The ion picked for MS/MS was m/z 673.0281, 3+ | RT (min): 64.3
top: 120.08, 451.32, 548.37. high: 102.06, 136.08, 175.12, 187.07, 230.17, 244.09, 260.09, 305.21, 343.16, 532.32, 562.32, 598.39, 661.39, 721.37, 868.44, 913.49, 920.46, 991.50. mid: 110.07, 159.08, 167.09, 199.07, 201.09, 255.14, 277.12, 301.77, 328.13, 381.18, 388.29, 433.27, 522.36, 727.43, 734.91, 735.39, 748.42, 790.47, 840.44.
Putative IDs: {"[TMTpro]-QEVSGDALGEEFK[TMTpro]": 0.99}
Modifications: a TMTpro tag on the N-terminus and a TMTpro tag on K13
Formula: C76[13C]14H143N17[15N]4O30
Error: -1.8 ppm
Explained intensity: 58%
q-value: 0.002
Neutral mass: 2016.062 Da
Specificity: one end was not made by the enzyme
Labelled peaks: imm E at 102.06; imm F at 120.08; internal DA-28 at 159.08; internal DA at 187.07; internal GDA at 244.09; internal SGD at 260.09; internal EF at 277.12; intact tag at 305.21; b1 at 433.27; y1 at 451.32; b2 at 562.32; y2 at 598.39; b3 at 661.39; y3 at 727.43; b4 at 748.42; y5 at 913.49; b6 at 920.46; b7 at 991.50

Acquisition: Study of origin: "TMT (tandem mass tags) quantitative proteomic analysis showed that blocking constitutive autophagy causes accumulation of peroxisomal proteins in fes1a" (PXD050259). The origin of the sample is Arabidopsis thaliana. Sample conditions: material: seedlings; medium: MS solid medium. Digestion: trypsin. The instrument in this experiment was Q Exactive HF; ions were fragmented by HCD.